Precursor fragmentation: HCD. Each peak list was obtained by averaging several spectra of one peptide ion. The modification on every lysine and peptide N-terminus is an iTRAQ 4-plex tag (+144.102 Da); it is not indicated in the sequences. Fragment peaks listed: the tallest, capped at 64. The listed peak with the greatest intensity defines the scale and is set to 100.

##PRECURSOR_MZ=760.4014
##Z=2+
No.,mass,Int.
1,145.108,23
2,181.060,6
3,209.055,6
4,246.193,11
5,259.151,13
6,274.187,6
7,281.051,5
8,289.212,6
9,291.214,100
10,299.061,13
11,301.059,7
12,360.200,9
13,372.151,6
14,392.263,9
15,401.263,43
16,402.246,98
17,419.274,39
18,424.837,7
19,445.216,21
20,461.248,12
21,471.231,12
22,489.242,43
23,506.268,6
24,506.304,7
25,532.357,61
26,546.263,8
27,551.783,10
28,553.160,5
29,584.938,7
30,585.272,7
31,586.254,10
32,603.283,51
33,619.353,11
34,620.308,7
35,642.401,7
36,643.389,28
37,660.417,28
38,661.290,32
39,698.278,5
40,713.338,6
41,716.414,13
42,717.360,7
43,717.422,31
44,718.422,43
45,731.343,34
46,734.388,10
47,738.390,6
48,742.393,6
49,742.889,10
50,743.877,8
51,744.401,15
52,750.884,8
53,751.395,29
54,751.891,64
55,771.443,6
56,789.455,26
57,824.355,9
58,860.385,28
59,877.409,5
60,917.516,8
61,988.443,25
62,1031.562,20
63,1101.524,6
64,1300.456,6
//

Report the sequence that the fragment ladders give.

The precursor sits at m/z 760.4014 with charge 2+, so the neutral mass is 1518.788 Da.

Reading from the C-terminal end, the y series starts at water plus a proton (19.018):
y1 291.214: +272.196 = K(+144.10)
y2 419.274: +128.060 = Q
y3 532.357: +113.083 = L/I
y4 660.417: +128.060 = Q
y5 789.455: +129.038 = E
y6 917.516: +128.061 = Q
y7 1031.562: +114.046 = N
Delta mass, final y ion to intact peptide (MH+): 488.23 = a gap, left open

b ions: N-terminus first, starting mass one proton (1.007):
b1 259.151: +258.144 = N with the terminal +144.10
b2 360.200: +101.049 = T
b3 489.242: +129.042 = E
b4 603.283: +114.041 = N
b5 731.343: +128.060 = Q
b6 860.385: +129.042 = E
b7 988.443: +128.058 = Q
b8 1101.524: +113.081 = L/I
Between the last b ion and the whole peptide (MH+ - H2O): 400.26 = maybe K(+144.10) + Q; order not shown

The matching peptide is NTENQEQIQK; 1518.788 Da is its calculated mass. The mass differences alone cannot distinguish L from I.

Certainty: 99%
Annotated peaks: 145.108 cleaved tag | 259.151 b1+ | 274.187 y1-NH3+ | 291.214 y1+ | 360.200 b2+ | 372.151 internal ENQ | 401.263 y2-H2O+ | 402.246 y2-NH3+ | 419.274 y2+ | 461.248 a3+ | 471.231 b3-H2O+ | 489.242 b3+ | 532.357 y3+ | 585.272 b4-H2O+ | 586.254 b4-NH3+ | 603.283 b4+ | 642.401 y4-H2O+ | 643.389 y4-NH3+ | 660.417 y4+ | 713.338 b5-H2O+ | 731.343 b5+ | 751.395 p-H2O++ | 751.891 p-NH3++ | 771.443 y5-H2O+ | 789.455 y5+ | 860.385 b6+ | 917.516 y6+ | 988.443 b7+ | 1031.562 y7+ | 1101.524 b8+